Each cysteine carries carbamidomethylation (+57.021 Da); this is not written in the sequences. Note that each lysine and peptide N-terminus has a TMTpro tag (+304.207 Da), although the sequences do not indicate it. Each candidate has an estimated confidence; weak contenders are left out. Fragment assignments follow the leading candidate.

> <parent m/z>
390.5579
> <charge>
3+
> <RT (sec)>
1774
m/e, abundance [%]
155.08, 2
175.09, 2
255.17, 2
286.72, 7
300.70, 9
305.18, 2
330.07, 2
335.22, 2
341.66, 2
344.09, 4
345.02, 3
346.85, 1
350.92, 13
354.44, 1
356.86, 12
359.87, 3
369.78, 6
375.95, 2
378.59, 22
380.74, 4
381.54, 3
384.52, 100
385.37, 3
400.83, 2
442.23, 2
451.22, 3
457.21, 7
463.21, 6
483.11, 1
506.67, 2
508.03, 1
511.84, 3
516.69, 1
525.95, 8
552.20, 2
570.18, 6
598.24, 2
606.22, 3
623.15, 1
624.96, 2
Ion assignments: y5 570.18, b2 +TG 463.21, b3++ +H 300.70, b4++ +S 344.09, b5++ +L 400.83, b6++ +L 457.21, b7++ +H 525.95, b7+++ 350.92, prec-H2O+++ 384.52
Leading candidate: TGHSLLHT (confidence 99%)
Mods: only the fixed ones | Elemental formula: C45[13C]7H85N13[15N]2O15 | Intensity explained: 60% | Bonds covered: 6 of 7 | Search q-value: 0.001 | Protein: Succinate dehydrogenase [ubiquinone] flavoprotein subunit, mitochondrial (SDHA, P31040) | Measured neutral mass: 1168.652 Da | Termini: one end was not made by the enzyme | Order taken from the database: T1-G2

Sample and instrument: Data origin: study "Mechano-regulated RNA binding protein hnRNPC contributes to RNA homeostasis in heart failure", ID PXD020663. The sample was obtained from Homo sapiens. Digested with trypsin. MS instrument: Orbitrap Fusion Lumos | fragmentation: CID. Fragment masses are of low resolution, good to about 0.5 m/z.